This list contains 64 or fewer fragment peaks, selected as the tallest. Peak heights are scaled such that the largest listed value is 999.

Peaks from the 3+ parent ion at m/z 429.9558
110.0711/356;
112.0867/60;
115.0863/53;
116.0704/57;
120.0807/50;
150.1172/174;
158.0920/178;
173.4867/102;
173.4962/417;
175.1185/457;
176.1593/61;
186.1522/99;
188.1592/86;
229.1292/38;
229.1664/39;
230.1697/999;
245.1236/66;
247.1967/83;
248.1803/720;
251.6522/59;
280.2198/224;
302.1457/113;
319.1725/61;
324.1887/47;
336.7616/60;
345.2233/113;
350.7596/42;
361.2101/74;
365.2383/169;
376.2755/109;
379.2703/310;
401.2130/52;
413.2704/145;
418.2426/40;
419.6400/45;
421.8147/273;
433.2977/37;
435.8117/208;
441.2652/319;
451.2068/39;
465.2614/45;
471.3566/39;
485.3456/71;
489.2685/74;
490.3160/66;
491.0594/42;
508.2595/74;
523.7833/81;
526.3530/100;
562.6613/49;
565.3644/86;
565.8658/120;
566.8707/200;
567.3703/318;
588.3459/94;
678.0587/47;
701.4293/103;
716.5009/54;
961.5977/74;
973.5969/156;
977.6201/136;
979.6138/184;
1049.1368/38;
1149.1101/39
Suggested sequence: (+229.16)-K(+229.16)LGLVGSR 0.99
Mods: a TMT 6/10/11-plex tag on the N-terminus and a TMT 6/10/11-plex tag on K1 | Molecular formula: C52[13C]8H108N14[15N]2O14 | Error: +1.2 ppm | Matched intensity: 32% | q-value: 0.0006 | Order not fixed by the main ion series: G6-S7
Fragment ions:
110.0711/356 (unknown);
112.0867/60 (immonium R-NH3);
115.0863/53 (unknown);
116.0704/57 (unknown);
120.0807/50 (unknown);
150.1172/174 (unknown);
158.0920/178 (y1-NH3);
173.4867/102 (unknown);
173.4962/417 (unknown);
175.1185/457 (y1);
176.1593/61 (unknown);
186.1522/99 (unknown);
188.1592/86 (unknown);
229.1292/38 (unknown);
229.1664/39 (unknown);
230.1697/999 (intact tag);
245.1236/66 (y2-NH3);
247.1967/83 (unknown);
248.1803/720 (unknown);
251.6522/59 (unknown);
280.2198/224 (unknown);
302.1457/113 (y3-NH3);
319.1725/61 (y3);
324.1887/47 (unknown);
336.7616/60 (unknown);
345.2233/113 (unknown);
350.7596/42 (b2(2+));
361.2101/74 (unknown);
365.2383/169 (unknown);
376.2755/109 (unknown);
379.2703/310 (b3(2+));
401.2130/52 (y4-NH3);
413.2704/145 (unknown);
418.2426/40 (y4);
419.6400/45 (unknown);
421.8147/273 (unknown);
433.2977/37 (unknown);
435.8117/208 (b4(2+));
441.2652/319 (unknown);
451.2068/39 (unknown);
465.2614/45 (unknown);
471.3566/39 (unknown);
485.3456/71 (b5(2+));
489.2685/74 (unknown);
490.3160/66 (unknown);
491.0594/42 (unknown);
508.2595/74 (unknown);
523.7833/81 (unknown);
526.3530/100 (unknown);
562.6613/49 (unknown);
565.3644/86 (unknown);
565.8658/120 (unknown);
566.8707/200 (unknown);
567.3703/318 (unknown);
588.3459/94 (y6);
678.0587/47 (unknown);
701.4293/103 (y7);
716.5009/54 (unknown);
961.5977/74 (unknown);
973.5969/156 (unknown);
977.6201/136 (unknown);
979.6138/184 (unknown);
1049.1368/38 (unknown);
1149.1101/39 (unknown)

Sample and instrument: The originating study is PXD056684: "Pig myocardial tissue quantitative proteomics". The sample is from Sus scrofa domesticus. Sample details: strain: Large White; material: myocardial tissue. Protease: trypsin. Fragment spectra were generated by HCD and measured on Orbitrap Fusion.